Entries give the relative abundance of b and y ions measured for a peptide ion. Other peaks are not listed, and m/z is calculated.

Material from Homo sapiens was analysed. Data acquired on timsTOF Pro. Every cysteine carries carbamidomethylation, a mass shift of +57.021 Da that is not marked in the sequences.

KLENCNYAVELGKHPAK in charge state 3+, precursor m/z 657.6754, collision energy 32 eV
- [315.203,40%] [y3]
- [319.193,21%] [y6(2+)]
- [371.229,31%] [b3]
- [375.735,33%] [y7(2+)]
- [380.176,94%] [b6(2+)]
- [440.256,43%] [y8(2+)]
- [452.262,17%] [y4]
- [461.708,57%] [b7(2+)]
- [485.272,17%] [b4]
- [489.790,100%] [y9(2+)]
- [497.227,35%] [b8(2+)]
- [525.309,52%] [y10(2+)]
- [546.761,39%] [b9(2+)]
- [580.357,49%] [y5]
- [637.378,56%] [y6]
- [645.302,8%] [b5]
- [750.462,81%] [y7]
- [759.345,48%] [b6]
- [828.912,44%] [b14(2+)]
- [865.420,17%] [y15(2+)]
- [879.505,76%] [y8]
- [912.957,71%] [b16(2+)]
- [921.962,51%] [y16(2+)]
- [922.409,39%] [b7]
- [978.573,33%] [y9]
- [993.446,41%] [b8]
- [1049.610,34%] [y10]
- [1212.674,27%] [y11]
- [1221.557,8%] [b10]
- [1334.641,24%] [b11]
- [1391.662,49%] [b12]

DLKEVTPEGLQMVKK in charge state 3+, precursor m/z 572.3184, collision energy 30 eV
- [357.213,94%] [b3]
- [374.276,98%] [y3]
- [486.256,55%] [b4]
- [505.317,13%] [y4]
- [515.292,100%] [y9(2+)]
- [565.816,69%] [y10(2+)]
- [585.324,82%] [b5]
- [633.375,13%] [y5]
- [686.372,40%] [b6]
- [743.919,52%] [y13(2+)]
- [800.461,15%] [y14(2+)]
- [803.481,48%] [y7]
- [932.523,51%] [y8]
- [1029.576,73%] [y9]

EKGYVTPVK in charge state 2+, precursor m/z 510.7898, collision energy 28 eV
- [343.234,30%] [y3]
- [444.282,16%] [y4]
- [543.350,47%] [y5]
- [577.298,39%] [b5]
- [678.346,26%] [b6]
- [706.413,16%] [y6]
- [763.435,100%] [y7]
- [775.398,11%] [b7]
- [874.467,12%] [b8]
- [891.530,13%] [y8]

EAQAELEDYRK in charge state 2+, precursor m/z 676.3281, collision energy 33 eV
- [303.214,52%] [y2]
- [329.146,34%] [b3]
- [400.183,48%] [b4]
- [466.277,35%] [y3]
- [529.225,47%] [b5]
- [581.304,26%] [y4]
- [642.309,85%] [b6]
- [710.347,46%] [y5]
- [823.431,41%] [y6]
- [886.379,36%] [b8]
- [952.473,21%] [y7]
- [1023.511,100%] [y8]
- [1151.569,11%] [y9]

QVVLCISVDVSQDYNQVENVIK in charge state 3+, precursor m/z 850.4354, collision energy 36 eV
- [228.134,100%] [b2]
- [327.203,29%] [b3]
- [440.287,12%] [b4]
- [1055.510,37%] [y18(2+)]
- [1112.052,51%] [y19(2+)]
- [1161.586,51%] [y20(2+)]